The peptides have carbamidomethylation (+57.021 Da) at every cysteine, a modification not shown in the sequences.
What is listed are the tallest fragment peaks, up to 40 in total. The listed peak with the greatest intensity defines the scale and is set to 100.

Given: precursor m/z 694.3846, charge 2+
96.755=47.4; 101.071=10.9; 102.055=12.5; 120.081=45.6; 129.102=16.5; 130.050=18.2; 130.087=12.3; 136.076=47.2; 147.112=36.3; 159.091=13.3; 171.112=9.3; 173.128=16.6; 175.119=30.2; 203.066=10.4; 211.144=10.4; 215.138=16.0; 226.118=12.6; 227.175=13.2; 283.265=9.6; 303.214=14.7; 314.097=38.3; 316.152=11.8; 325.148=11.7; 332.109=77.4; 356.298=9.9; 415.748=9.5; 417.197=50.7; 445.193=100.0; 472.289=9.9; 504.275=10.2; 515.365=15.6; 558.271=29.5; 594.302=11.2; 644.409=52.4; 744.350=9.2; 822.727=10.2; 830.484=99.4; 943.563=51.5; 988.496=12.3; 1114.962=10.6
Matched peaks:
* 102.055 = a1+
* 129.102 = y1-H2O+
* 130.050 = b1+
* 130.087 = y1-NH3+
* 147.112 = y1+
* 159.091 = imm W
* 203.066 = internal SD
* 227.175 = internal LL
* 303.214 = y2+
* 314.097 = b3-H2O+
* 316.152 = internal SDL
* 332.109 = b3+
* 415.748 = y6++
* 417.197 = a4+
* 445.193 = b4+
* 472.289 = y7++
* 515.365 = y4+
* 558.271 = b5+
* 644.409 = y5+
* 744.350 = b6+
* 830.484 = y6+
* 943.563 = y7+
Proposed sequence: [Acetyl]-SSDLLWEVLRK
Probability: 99%
Modified residues: acetylation on the N-terminus
Chemical formula: C63H102N16O19
Monoisotopic mass: 1386.7507 Da
Mass error: +2.8 ppm
Protein: Large ribosomal subunit protein eL28 (TRIADDRAFT_63092, B3RP55)

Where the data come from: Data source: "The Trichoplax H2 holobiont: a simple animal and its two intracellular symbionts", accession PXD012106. Species of origin: Trichoplax sp. H2. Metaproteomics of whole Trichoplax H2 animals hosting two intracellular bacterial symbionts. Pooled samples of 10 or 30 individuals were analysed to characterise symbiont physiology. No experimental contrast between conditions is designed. Sample details: material: whole animals. The protein sample was treated with trypsin for digestion. Instrument: Q Exactive (fragmentation by HCD).